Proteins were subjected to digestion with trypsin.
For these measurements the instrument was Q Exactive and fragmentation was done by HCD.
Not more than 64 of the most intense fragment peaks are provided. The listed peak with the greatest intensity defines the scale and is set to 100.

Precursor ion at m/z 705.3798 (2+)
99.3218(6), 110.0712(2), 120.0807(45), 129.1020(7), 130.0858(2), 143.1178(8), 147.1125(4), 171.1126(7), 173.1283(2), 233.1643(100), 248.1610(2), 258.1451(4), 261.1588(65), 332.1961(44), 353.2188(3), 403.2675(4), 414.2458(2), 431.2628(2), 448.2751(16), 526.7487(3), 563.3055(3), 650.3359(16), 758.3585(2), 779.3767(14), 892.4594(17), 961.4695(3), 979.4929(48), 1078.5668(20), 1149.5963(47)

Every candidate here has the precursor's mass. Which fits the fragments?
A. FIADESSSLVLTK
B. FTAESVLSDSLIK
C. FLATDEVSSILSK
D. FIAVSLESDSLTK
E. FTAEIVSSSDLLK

FIAVSLESDSLTK (D).

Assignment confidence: very high, 99%
Matched peaks: 147.1125 (y1+); 248.1610 (y2+); 448.2751 (y4+); 563.3055 (y5+); 650.3359 (y6+); 779.3767 (y7+); 892.4594 (y8+); 979.4929 (y9+); 1078.5668 (y10+); 1149.5963 (y11+); 261.1588 (b2+); 332.1961 (b3+); 431.2628 (b4+); 129.1020 (y1-H2O+); 130.0858 (y1-NH3+); 233.1643 (a2+); 403.2675 (a4+); 143.1178 (AV-CO internal); 171.1126 (AV internal); 258.1451 (AVS internal); 120.0807 (imm. F)